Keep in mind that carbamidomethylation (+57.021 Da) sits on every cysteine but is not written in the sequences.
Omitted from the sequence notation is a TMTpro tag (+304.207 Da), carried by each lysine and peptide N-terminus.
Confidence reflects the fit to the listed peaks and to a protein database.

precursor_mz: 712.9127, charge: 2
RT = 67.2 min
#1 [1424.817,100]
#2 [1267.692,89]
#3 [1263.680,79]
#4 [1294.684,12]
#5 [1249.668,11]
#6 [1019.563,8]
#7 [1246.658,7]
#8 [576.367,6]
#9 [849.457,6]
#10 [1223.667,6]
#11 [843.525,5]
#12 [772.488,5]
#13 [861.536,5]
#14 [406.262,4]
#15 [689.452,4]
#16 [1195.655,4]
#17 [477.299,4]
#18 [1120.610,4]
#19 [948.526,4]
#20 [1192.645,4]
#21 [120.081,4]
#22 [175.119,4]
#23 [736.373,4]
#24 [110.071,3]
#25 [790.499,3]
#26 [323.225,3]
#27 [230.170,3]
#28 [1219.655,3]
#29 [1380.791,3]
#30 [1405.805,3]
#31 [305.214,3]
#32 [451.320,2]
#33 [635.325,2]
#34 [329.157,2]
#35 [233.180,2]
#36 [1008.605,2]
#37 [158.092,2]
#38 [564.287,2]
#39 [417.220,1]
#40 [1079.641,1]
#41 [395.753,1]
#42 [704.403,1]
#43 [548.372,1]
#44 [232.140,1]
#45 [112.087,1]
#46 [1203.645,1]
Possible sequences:
1. TAVLTAFANGR (99%)
PTMs: only the fixed ones | Elemental formula: C57[13C]7H106N16[15N]2O18 | Calculated monoisotopic mass: 1423.8108 Da | Mass error: +0.0 ppm | Precursor neutral mass: 1423.811 Da
Peaks accounted for: 175.119 -> y_1, 232.140 -> y_2, 417.220 -> y_4, 564.287 -> y_5, 635.325 -> y_6, 736.373 -> y_7, 849.457 -> y_8, 948.526 -> y_9, 1019.563 -> y_10, 406.262 -> b_1, 477.299 -> b_2, 576.367 -> b_3, 689.452 -> b_4, 790.499 -> b_5, 861.536 -> b_6, 1008.605 -> b_7, 1079.641 -> b_8, 158.092 -> y_1-NH3, 329.157 -> y_3-NH3, 772.488 -> b_5-H2O, 843.525 -> b_6-H2O, 548.372 -> a_3, 704.403 -> p-NH3++, 1424.817 -> p, 112.087 -> immonium R-NH3, 120.081 -> immonium F, 305.214 -> whole tag

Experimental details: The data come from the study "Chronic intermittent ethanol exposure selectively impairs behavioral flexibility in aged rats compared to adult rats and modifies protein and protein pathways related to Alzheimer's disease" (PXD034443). The sample was obtained from Rattus norvegicus. Sample details: material: hippocampus; time: aged (70 weeks old at start); tmt mix: ethanol gavage and water gavage rats; fraction: 5. Peptides were produced with trypsin as the protease. MS used: Q Exactive HF.